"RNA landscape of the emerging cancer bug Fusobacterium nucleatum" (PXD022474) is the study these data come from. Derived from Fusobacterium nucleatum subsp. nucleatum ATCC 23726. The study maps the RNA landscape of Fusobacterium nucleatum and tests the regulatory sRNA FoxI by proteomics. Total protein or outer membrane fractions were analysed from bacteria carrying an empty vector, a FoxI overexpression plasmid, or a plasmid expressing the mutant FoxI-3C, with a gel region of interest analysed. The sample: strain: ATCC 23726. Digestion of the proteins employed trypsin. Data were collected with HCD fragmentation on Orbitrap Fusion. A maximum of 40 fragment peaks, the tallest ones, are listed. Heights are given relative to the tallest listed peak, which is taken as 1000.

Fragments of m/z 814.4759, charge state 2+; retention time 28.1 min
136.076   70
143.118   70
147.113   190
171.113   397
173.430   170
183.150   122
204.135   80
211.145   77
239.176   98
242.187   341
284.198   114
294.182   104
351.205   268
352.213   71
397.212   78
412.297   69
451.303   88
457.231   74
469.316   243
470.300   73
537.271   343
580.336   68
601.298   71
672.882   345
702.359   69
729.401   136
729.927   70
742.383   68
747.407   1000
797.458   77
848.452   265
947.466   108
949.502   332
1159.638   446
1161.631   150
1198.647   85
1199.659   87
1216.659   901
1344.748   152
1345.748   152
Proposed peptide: VAIKGPITTPIGEGFK, high, 99%
Mods: none
Elemental formula: C76H126N18O21
Calculated monoisotopic mass: 1626.9345 Da
Intensity explained: 84%
Backbone bonds with an ion: 11 of 15
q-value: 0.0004
Species: Fusobacterium nucleatum
Measured neutral mass: 1626.937 Da
Order not shown by the fragments: V1-A2, P6-I7, P10-I11, G12-E13
Explained peaks: 147.113 [y1] | 294.182 [y2] | 351.205 [y3] | 537.271 [y5] | 747.407 [y7] | 848.452 [y8] | 949.502 [y9] | 1159.638 [y11] | 1216.659 [y12] | 1344.748 [y13] | 672.882 [y13++] | 171.113 [b2] | 284.198 [b3] | 412.297 [b4] | 469.316 [b5] | 729.401 [y7-H2O] | 1198.647 [y12-H2O] | 451.303 [b5-H2O] | 143.118 [a2] | 183.150 [internal-PI-CO] | 211.145 [internal-PI] | 242.187 [internal-IK] | 397.212 [internal-PIGE] | 601.298 [internal-PIGEGF] | 1199.659 [y12-H2O iso1] | 1345.748 [y13 iso1]